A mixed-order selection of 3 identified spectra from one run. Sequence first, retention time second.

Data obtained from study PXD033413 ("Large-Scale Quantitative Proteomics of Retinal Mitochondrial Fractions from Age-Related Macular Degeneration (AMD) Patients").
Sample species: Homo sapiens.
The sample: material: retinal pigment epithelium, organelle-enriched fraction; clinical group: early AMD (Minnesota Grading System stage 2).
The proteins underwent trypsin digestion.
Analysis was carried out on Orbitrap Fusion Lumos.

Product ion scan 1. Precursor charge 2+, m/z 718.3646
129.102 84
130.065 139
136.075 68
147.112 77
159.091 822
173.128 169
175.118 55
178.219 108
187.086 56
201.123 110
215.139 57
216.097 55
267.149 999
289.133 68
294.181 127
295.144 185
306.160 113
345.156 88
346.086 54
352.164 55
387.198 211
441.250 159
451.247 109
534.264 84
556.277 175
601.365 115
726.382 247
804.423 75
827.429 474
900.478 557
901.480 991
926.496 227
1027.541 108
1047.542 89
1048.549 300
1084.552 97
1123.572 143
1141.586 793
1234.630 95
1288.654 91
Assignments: a2+ at 267.15; y11+ at 1141.59; y7+ at 827.43; y6+ at 726.38; y8+ at 926.50; b2+ at 295.14; y4+ at 556.28; int TV-CO at 173.13; y3+ at 441.25; y11-H2O+ at 1123.57; y2+ at 294.18; int TV at 201.12; y9+ at 1027.54; y12+ at 1288.65; y1-H2O+ at 129.10; y1+ at 147.11; b3+ at 352.16; int GGT at 216.10
Sequence: FFGGTVTGLDFFK (99%)
RT (min): 137.1

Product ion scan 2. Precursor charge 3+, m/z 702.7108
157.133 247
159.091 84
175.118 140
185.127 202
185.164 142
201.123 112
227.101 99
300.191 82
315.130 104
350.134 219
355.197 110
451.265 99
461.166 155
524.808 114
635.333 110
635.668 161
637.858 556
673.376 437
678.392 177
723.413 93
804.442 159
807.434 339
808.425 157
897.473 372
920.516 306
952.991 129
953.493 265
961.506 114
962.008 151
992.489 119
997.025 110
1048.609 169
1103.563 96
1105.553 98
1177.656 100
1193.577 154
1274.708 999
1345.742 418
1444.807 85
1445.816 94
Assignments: y10+ at 1274.71; y10++ at 637.86; y11++ at 673.38; y11+ at 1345.74; y15++ at 897.47; y6+ at 807.43; y7+ at 920.52; y16-NH3++ iso1 at 953.49; a2+ at 157.13; int GEY at 350.13; b2+ at 185.13; y5+ at 678.39; y8+ at 1048.61; y13++ at 804.44; y16++ iso1 at 962.01; y1+ at 175.12; y16-NH3++ at 952.99; y16++ at 961.51; y8++ at 524.81; int PEK at 355.20; y17++ at 997.03; int QGE at 315.13; y9+ at 1177.66; y3+ at 451.27; int PE at 227.10; y12+ iso1 at 1445.82; y12+ at 1444.81
Sequence: LAQGEYVAPEKIENIYIR (99%)
RT (min): 80.1

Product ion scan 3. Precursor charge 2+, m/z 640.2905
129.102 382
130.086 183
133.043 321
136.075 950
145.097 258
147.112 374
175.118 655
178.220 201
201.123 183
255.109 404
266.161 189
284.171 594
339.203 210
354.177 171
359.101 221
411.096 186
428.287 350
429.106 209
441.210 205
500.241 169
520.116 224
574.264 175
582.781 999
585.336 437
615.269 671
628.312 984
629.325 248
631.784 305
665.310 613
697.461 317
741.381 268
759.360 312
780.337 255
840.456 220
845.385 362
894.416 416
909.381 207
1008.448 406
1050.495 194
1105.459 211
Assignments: y9++ at 582.78; b5+ at 615.27; y1+ at 175.12; y5+ at 665.31; y8+ at 1008.45; b2-NH3+ at 255.11; b7+ at 845.39; p-NH3++ at 631.78; y6+ at 780.34; b9+ at 1105.46; y7+ at 909.38; y9-NH3++ at 574.26; b3-NH3+ at 354.18; b4+ at 500.24
Sequence: DRVEDVMMER (99%)
RT (min): 39.2